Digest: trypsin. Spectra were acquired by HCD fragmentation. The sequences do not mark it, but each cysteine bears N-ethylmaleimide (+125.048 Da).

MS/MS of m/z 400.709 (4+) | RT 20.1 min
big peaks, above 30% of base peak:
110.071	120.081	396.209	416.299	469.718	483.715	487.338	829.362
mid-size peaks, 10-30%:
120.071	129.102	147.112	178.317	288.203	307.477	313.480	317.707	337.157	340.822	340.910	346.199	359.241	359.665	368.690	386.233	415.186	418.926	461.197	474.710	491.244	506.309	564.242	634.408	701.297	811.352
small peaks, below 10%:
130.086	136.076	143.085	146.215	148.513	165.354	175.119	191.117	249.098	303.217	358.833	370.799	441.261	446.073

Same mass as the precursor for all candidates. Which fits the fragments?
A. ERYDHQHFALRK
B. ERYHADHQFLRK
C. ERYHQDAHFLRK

A, peptide ERYDHQHFALRK.

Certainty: secure, 99%
Fragment annotation: 110.071 imm(H); 120.081 imm(F); 129.102 y1-H2O; 130.086 y1-NH3; 136.076 imm(Y); 147.112 y1; 303.217 y2; 317.707 y5^2+; 346.199 y8^3+; 386.233 y6^2+; 396.209 precursor-H2O^4+; 415.186 b6^2+; 416.299 y3; 474.710 b7-H2O^2+; 483.715 b7^2+; 487.338 y4; 564.242 b4; 634.408 y5; 701.297 b5; 811.352 b6-H2O; 829.362 b6